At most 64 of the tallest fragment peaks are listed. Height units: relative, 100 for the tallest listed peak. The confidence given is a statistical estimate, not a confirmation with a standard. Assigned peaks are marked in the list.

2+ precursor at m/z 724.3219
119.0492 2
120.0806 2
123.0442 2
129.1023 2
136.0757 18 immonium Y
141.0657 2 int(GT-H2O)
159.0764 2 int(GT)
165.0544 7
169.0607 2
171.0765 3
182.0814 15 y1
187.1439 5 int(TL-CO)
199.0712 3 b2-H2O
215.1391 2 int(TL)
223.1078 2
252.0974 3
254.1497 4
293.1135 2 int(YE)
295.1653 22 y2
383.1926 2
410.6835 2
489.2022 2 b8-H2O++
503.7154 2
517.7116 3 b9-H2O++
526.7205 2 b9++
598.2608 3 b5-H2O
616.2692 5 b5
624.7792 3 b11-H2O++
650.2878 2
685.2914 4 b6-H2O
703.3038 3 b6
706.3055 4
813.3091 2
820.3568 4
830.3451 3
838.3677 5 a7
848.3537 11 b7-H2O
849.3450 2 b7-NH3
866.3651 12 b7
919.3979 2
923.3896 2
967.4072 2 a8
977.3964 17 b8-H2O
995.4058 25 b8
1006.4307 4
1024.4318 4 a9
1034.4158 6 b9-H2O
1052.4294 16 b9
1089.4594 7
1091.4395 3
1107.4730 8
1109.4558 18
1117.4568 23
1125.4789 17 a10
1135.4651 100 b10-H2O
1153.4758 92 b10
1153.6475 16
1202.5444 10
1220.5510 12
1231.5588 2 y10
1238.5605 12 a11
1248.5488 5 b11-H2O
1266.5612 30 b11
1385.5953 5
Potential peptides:
#1 ESENRSYEGTLY (confidence 99%)
Chemical formula: C61H90N16O25; Error: +2.0 ppm; Bond coverage: 8 of 11; Protein's organism: Homo sapiens; Order not shown by the fragments: E1-S2, E3-R5

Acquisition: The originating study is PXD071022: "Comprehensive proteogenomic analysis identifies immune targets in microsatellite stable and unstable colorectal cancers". The sample under study is from Homo sapiens. Conditions of this sample: material: primary tumor tissue (colon); clinical group: colorectal adenocarcinoma; extract: HLA class I peptides (W6/32 immunoprecipitation). The peptides were measured without protease digestion. Data acquired on Orbitrap Ascend.